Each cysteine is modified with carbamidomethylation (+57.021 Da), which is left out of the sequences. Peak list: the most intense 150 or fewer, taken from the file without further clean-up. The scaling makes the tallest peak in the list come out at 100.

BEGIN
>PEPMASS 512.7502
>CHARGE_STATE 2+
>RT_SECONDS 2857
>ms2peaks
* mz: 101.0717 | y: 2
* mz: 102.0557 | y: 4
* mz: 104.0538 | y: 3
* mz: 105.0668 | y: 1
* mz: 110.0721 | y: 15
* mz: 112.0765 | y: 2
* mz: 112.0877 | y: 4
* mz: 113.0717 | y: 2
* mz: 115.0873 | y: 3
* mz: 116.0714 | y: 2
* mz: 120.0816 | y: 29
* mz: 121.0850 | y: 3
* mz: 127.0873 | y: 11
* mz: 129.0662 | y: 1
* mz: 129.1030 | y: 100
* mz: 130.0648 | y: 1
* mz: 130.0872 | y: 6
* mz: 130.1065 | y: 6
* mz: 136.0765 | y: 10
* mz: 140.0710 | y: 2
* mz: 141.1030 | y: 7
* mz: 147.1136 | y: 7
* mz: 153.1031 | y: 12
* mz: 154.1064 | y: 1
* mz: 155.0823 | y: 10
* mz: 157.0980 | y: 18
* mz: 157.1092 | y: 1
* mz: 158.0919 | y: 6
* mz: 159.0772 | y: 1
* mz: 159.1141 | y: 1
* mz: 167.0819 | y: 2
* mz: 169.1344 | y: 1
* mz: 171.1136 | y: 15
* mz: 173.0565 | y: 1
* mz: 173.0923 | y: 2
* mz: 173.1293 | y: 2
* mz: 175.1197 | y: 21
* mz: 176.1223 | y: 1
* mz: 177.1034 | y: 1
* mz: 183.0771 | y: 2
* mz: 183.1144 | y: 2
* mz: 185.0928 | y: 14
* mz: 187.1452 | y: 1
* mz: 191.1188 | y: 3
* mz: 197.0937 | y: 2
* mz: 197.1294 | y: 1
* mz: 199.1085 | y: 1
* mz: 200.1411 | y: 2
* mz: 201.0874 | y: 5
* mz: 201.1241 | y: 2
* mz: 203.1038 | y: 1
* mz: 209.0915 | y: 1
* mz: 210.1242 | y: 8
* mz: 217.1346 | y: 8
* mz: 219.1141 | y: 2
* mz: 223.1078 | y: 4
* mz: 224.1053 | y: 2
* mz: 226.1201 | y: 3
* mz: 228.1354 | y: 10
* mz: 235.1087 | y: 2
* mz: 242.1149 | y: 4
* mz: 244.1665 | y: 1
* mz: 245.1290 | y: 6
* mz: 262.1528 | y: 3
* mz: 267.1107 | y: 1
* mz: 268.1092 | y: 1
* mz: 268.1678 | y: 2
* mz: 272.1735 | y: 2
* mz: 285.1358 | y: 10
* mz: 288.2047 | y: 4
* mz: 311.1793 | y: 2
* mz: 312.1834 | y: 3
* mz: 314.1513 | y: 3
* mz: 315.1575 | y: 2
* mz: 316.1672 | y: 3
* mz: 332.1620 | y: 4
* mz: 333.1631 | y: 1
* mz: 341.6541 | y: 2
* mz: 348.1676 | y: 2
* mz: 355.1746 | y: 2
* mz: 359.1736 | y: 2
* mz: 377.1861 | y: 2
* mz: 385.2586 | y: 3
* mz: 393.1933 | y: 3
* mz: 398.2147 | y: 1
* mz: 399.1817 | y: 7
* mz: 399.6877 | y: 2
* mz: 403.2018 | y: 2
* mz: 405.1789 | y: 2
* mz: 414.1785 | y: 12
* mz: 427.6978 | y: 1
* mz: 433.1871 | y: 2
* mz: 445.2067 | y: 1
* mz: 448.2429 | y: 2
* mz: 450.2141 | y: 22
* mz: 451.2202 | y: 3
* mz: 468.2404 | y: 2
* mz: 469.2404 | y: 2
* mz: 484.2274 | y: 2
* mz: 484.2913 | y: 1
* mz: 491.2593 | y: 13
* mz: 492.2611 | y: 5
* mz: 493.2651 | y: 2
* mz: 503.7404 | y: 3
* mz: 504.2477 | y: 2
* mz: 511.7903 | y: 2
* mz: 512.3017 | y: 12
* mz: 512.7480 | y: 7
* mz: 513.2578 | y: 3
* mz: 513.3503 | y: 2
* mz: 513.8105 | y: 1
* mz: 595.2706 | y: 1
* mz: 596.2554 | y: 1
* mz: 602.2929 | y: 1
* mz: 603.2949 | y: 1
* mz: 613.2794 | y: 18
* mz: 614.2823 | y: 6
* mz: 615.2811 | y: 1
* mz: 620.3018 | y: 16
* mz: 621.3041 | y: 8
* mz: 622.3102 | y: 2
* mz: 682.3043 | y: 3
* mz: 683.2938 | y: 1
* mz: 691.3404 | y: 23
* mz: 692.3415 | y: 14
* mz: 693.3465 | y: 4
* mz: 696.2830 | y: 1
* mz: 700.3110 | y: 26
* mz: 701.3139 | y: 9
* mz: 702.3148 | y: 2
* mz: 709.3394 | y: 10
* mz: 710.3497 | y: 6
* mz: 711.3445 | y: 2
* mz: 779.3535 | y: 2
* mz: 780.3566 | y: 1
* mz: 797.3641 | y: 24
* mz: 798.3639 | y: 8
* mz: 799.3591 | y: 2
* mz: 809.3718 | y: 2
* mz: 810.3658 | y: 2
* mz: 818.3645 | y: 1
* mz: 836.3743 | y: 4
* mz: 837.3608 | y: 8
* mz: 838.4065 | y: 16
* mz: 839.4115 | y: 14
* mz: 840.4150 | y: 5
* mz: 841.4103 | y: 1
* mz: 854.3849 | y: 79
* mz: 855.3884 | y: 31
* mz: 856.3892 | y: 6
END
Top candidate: (ac)-KGPSYGMSR
Posterior probability: 99%
Chemical formula: C43H69N13O14S; Precursor mass error: +5.0 ppm; Share of listed intensity explained: 40%; Bond coverage: 8 of 8; Organism: Homo sapiens; Stretches of unproven order: none
Interpreted peaks: 175.1197 (y1), 262.1528 (y2), 393.1933 (y3), 450.2141 (y4), 613.2794 (y5), 700.3110 (y6), 797.3641 (y7), 399.1817 (y7++), 854.3849 (y8), 427.6978 (y8++), 171.1136 (b1), 228.1354 (b2), 157.1092 (y1-H2O), 158.0919 (y1-NH3), 433.1871 (y4-NH3), 595.2706 (y5-H2O), 596.2554 (y5-NH3), 682.3043 (y6-H2O), 341.6541 (y6-H2O++), 779.3535 (y7-H2O), 836.3743 (y8-H2O), 837.3608 (y8-NH3), 210.1242 (b2-H2O), 200.1411 (a2), 503.7404 (precursor-H2O++), 512.7480 (precursor++), 224.1053 (internal-GPS-H2O), 242.1149 (internal-GPS), 405.1789 (internal-GPSY), 104.0538 (M immonium), 112.0877 (R-NH3 immonium), 136.0765 (Y immonium), 176.1223 (y1 M+1), 451.2202 (y4 M+1), 614.2823 (y5 M+1), 615.2811 (y5 M+2), 701.3139 (y6 M+1), 702.3148 (y6 M+2), 780.3566 (y7-H2O M+1), 798.3639 (y7 M+1), 855.3884 (y8 M+1), 856.3892 (y8 M+2)

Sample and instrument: The analysed material came from Homo sapiens. Recorded for this sample: material: cell line; strain: IOSE397. The spectra were recorded with HCD fragmentation.